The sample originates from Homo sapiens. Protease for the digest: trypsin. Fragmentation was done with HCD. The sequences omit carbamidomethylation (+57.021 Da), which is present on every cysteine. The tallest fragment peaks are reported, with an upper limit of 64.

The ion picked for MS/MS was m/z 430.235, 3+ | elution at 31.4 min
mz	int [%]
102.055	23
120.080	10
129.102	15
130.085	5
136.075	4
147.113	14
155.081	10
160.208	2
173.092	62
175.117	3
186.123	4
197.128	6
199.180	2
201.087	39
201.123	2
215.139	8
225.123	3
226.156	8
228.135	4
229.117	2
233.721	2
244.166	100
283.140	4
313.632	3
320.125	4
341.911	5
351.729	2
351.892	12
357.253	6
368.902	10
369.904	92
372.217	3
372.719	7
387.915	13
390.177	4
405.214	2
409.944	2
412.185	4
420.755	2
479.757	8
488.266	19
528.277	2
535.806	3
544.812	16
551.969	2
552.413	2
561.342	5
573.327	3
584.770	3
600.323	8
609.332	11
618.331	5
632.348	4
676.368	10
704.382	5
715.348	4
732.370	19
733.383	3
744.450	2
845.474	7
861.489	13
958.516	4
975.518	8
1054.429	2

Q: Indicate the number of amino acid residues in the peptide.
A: 12 residues.

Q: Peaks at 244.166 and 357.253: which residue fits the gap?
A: The difference is 113.087, which corresponds to leucine or isoleucine (L/I), residue mass 113.084.

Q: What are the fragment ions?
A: y1 (147.113), y2 (244.166), y3 (357.253), y5 (561.342), y6 (676.368), y8 (861.489), y9 (975.518), y9^2 (488.266), y10^2 (544.812), y11^2 (609.332), b2 (201.087), y1-H2O (129.102), y1-NH3 (130.085), y2-H2O (226.156), y9-NH3 (958.516), y9-NH3^2 (479.757), y10-H2O^2 (535.806), y11-H2O^2 (600.323), a2 (173.092), int. GK (186.123), int. LN (228.135), int. DGF (320.125), immonium E (102.055), immonium F (120.080)

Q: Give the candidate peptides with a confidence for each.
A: AELNGKDGFIPK - 99%